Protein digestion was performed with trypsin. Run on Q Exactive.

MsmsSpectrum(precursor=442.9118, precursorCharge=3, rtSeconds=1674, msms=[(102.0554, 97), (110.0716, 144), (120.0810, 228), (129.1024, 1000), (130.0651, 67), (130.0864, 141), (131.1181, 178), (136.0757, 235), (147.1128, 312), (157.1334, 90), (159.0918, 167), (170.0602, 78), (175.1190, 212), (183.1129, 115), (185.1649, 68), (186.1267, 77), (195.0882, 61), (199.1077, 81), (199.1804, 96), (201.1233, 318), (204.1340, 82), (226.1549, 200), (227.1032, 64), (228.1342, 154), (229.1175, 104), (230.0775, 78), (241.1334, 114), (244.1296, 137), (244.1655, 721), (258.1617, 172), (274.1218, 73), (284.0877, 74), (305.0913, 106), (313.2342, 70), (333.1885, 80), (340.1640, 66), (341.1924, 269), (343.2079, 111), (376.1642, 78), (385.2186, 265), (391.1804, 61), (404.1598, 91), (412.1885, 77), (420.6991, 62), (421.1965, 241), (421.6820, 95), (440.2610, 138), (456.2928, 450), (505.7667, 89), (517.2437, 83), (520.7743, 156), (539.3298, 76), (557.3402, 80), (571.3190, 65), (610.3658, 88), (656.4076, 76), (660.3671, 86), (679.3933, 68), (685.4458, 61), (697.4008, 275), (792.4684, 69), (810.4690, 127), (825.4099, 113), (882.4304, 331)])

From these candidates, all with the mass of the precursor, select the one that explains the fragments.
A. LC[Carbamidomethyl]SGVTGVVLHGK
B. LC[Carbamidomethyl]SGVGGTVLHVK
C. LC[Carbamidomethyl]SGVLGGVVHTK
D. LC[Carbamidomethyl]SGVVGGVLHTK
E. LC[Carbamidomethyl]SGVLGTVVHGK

The answer is E.

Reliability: very strong
What each peak is: {"129.1024": "y1-H2O", "147.1128": "y1", "697.4008": "y7", "341.1924": "y3", "110.0716": "immonium H", "130.0864": "y1-NH3", "440.2610": "y4", "517.2437": "b5", "204.1340": "y2", "539.3298": "y5", "274.1218": "b2", "792.4684": "y8-H2O", "679.3933": "y7-H2O"}